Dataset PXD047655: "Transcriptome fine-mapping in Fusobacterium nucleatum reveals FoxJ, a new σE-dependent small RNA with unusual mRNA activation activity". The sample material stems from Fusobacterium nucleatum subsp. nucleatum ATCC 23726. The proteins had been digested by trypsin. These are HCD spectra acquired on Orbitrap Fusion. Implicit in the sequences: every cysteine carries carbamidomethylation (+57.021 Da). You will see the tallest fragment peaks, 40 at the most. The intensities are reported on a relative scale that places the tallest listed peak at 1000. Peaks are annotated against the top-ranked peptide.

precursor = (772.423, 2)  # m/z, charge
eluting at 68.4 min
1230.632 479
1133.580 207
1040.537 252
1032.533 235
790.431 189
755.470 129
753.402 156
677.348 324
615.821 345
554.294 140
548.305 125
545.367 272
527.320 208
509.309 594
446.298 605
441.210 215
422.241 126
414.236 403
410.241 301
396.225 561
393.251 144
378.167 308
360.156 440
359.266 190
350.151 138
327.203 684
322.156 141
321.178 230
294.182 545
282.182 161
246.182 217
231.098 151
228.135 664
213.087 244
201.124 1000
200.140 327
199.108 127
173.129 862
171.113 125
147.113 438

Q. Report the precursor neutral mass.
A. A neutral mass of 1542.831 Da follows from (m/z − 1.00728) × 2.

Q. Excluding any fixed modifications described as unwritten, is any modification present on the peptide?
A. Negative.

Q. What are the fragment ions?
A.
| m/z | ion |
|---|---|
| 147.113 | y(1) |
| 173.129 | a(2) |
| 201.124 | b(2) |
| 321.178 | y(3) |
| 393.251 | b(4)-H2O |
| 441.210 | int PTNQ |
| 548.305 | y(5) |
| 554.294 | int PTNQI |
| 615.821 | y(11)^2+ |
| 677.348 | y(6) |
| 790.431 | y(7) |
| 1032.533 | y(9) |
| 1133.580 | y(10) |
| 1230.632 | y(11) |

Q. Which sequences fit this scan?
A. TVLPTNQIEQVSSK
P(correct): 0.99

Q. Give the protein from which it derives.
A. Carbamoyl phosphate synthase small chain (carA, Q8RG87), residues 148 to 161.

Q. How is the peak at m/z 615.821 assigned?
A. m/z 615.821 is identified as y(11)^2+, representing the last 11 residues (PTNQIEQVSSK), charge 2+.

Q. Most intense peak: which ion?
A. The ion b(2) gives the peak at m/z 201.124; it corresponds to the first 2 residues (TV), charge 1+.

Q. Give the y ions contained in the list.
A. y1, y3, y5, y6, y7, y9, y10 and y11.